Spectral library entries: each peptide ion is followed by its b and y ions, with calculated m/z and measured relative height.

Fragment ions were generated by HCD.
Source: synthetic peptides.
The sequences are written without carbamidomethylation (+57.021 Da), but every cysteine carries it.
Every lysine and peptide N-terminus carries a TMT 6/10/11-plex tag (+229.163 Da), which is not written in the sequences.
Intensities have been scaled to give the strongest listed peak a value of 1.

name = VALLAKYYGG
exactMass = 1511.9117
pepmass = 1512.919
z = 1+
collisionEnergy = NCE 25
    513.360 0.18 b3
    626.444 0.32 b4
    697.481 0.21 b5
    816.445 0.25 y5
    887.482 0.25 y6
    1000.567 0.15 y7
    1054.739 1.00 b6
    1113.651 0.12 y8
    1184.688 0.24 y9
    1217.802 1.00 b7
    1380.865 0.99 b8
    1437.887 0.26 b9
//

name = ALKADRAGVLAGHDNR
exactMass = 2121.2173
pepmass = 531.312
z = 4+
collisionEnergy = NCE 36
    175.119 0.10 y1
    271.128 0.04 y4^2
    289.162 0.87 y2
    299.638 0.02 y5^2
    301.207 0.02 b1
    335.157 0.03 y6^2
    371.910 0.04 b6^3
    386.278 0.02 b3^2
    404.189 0.03 y3
    414.596 0.02 b8^3
    421.797 0.01 b4^2
    447.619 0.01 b9^3
    479.310 0.12 b5^2
    485.313 0.04 b10^3
    508.992 0.04 b11^3
    528.000 0.08 b12^3
    541.248 0.02 y4
    557.361 0.01 b6^2
    573.686 0.08 b13^3
    583.313 0.04 y11^2
    598.269 0.07 y5
    608.013 0.02 y15^3
    612.028 1.00 b14^3
    621.390 0.01 b8^2
    650.042 0.10 b15^3
    669.306 0.09 y6
    670.924 0.03 b9^2
    727.466 0.04 b10^2
    762.985 0.03 b11^2
    782.390 0.03 y7
    791.496 0.11 b12^2
    938.480 0.01 y9
    1009.517 0.01 y10
//

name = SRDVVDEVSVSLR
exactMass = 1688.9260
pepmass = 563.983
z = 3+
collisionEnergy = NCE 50
    175.119 1.00 y1
    237.155 0.10 b2^2
    237.655 0.07 y4^2
    288.203 0.08 y2
    294.669 0.52 b3^2
    317.202 0.10 b1
    330.706 0.04 y6^2
    344.203 0.06 b4^2
    375.235 0.11 y3
    393.737 0.06 b5^2
    451.251 0.42 b6^2
    474.303 0.08 y4
    502.275 0.16 y9^2
    515.772 0.20 b7^2
    551.809 0.05 y10^2
    561.336 0.22 y5
    565.306 0.17 b8^2
    588.330 0.06 b3
    609.322 0.08 y11^2
    660.404 0.11 y6
    687.399 0.03 b4
    789.446 0.09 y7
    901.494 0.12 b6
    904.473 0.07 y8
    1003.542 0.06 y9
    1030.537 0.05 b7
    1102.610 0.02 y10
//

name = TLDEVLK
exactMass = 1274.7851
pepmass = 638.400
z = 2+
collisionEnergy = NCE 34
    331.218 0.39 b1
    376.276 0.59 y1
    444.302 0.24 b2
    489.360 0.43 y2
    559.329 1.00 b3
    588.428 0.26 y3
    688.371 0.37 b4
    717.471 0.77 y4
    787.440 0.42 b5
    832.498 0.33 y5
    900.524 0.26 b6
    945.582 0.26 y6
//

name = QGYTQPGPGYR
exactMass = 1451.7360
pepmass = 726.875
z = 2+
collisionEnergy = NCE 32
    175.119 0.53 y1
    358.229 0.33 b1
    415.250 0.11 b2
    492.257 0.08 y4
    549.278 0.05 y5
    578.314 0.18 b3
    646.331 0.50 y6
    679.361 0.24 b4
    774.389 0.14 y7
    807.420 1.00 b5
    875.437 0.20 y8
    961.494 0.32 b7
    1038.500 0.10 y9
    1095.522 0.74 y10
    1115.568 0.09 b9
    1278.632 0.39 b10
//

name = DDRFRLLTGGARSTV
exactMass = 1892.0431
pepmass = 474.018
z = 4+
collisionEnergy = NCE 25
    308.666 0.01 b3^2
    345.197 0.44 b1
    460.224 0.02 b2
    478.616 0.11 y13^3
    516.958 1.00 y14^3
    647.347 0.01 y7
//

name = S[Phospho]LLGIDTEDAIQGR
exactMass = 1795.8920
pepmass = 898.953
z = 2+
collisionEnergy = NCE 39
    175.119 0.47 y1
    232.140 0.14 y2
    360.199 0.09 y3
    397.169 0.19 b1
    544.320 1.00 y5
    623.337 0.06 b3
    659.347 0.19 y6
    680.358 0.04 b4
    889.437 0.45 y8
    908.469 0.05 b6
    1004.464 0.11 y9
    1174.570 0.23 y11
    1287.654 0.15 y12
    1400.738 0.05 y13
//

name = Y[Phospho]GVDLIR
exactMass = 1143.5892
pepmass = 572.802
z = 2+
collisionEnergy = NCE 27
    175.119 0.62 y1
    288.203 0.11 y2
    401.287 1.00 y3
    473.200 0.03 b1
    516.314 0.04 y4
    629.290 0.06 b3
    672.404 0.02 y6
    744.317 0.88 b4
    857.401 0.27 b5
    970.485 0.32 b6
//

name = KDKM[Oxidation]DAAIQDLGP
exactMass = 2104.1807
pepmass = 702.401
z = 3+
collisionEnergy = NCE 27
    116.071 0.52 y1
    173.092 1.00 y2
    286.176 0.09 y3
    294.218 0.02 b1^2
    351.731 0.05 b2^2
    401.203 0.03 y4
    529.262 0.03 y5
    661.391 0.33 b5^2
    696.910 0.03 b6^2
    732.428 0.10 b7^2
    788.970 0.22 b8^2
    853.000 0.17 b9^2
    910.513 0.57 b10^2
    967.055 0.65 b11^2
    995.566 0.50 b12^2
//

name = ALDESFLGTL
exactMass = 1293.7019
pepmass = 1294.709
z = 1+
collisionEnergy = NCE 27
    301.207 0.10 b1
    414.291 0.17 b2
    529.318 0.56 b3
    658.361 0.36 b4
    745.393 0.38 b5
    892.461 0.70 b6
    994.509 0.02 y9
    1005.545 1.00 b7
    1062.567 0.39 b8
    1163.615 0.42 b9
//

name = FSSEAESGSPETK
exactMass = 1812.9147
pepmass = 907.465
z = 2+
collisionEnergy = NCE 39
    376.276 0.56 y1
    377.239 0.61 b1
    464.271 0.46 b2
    477.323 0.66 y2
    551.303 0.35 b3
    606.366 0.09 y3
    632.317 0.02 y10^2
    680.345 0.93 b4
    703.419 1.00 y4
    751.382 0.50 b5
    790.451 0.15 y5
    847.472 0.18 y6
    880.425 0.54 b6
    934.504 0.24 y7
    967.457 0.25 b7
    1024.479 0.24 b8
    1063.547 0.09 y8
    1111.510 0.25 b9
    1134.584 0.11 y9
    1208.563 0.01 b10
    1263.627 0.03 y10
    1337.606 0.06 b11
    1350.659 0.04 y11
    1437.691 0.06 y12
    1438.654 0.05 b12
//

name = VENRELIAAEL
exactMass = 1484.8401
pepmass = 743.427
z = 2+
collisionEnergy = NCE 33
    132.102 0.03 y1
    261.145 0.04 y2
    329.239 0.09 b1
    332.182 0.03 y3
    403.219 0.03 y4
    429.238 0.08 b5^2
    458.281 0.14 b2
    485.780 0.12 b6^2
    542.322 0.24 b7^2
    572.324 0.02 b3
    577.840 0.41 b8^2
    613.359 0.47 b9^2
    677.880 1.00 b10^2
    728.425 0.02 b4
    857.468 0.02 b5
    970.552 0.02 b6
    1028.573 0.08 y9
    1083.636 0.05 b7
    1154.673 0.05 b8
    1157.616 0.07 y10
    1225.710 0.04 b9
    1354.753 0.02 b10
//

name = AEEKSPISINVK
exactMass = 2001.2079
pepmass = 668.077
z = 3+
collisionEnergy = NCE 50
    301.207 0.76 b1
    376.276 0.99 y1
    430.250 1.00 b2
    458.779 0.27 b4^2
    475.344 0.36 y2
    502.295 0.35 b5^2
    550.821 0.06 b6^2
    559.292 0.77 b3
    589.387 0.34 y3
    607.363 0.14 b7^2
    650.879 0.08 b8^2
    702.471 0.07 y4
    789.503 0.10 y5
    902.587 0.01 y6
    916.550 0.10 b4
    999.640 0.03 y7
    1003.582 0.04 b5
    1100.635 0.02 b6
//

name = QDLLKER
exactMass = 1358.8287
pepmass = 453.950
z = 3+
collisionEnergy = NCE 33
    175.119 0.24 y1
    304.162 0.01 y2
    331.213 0.02 y3^2
    358.229 0.05 b1
    387.755 0.02 y4^2
    444.297 1.00 y5^2
    473.256 0.53 b2
    501.811 0.04 y6^2
    528.845 0.19 b5^2
    586.340 0.09 b3
    593.366 0.31 b6^2
    699.424 0.01 b4
//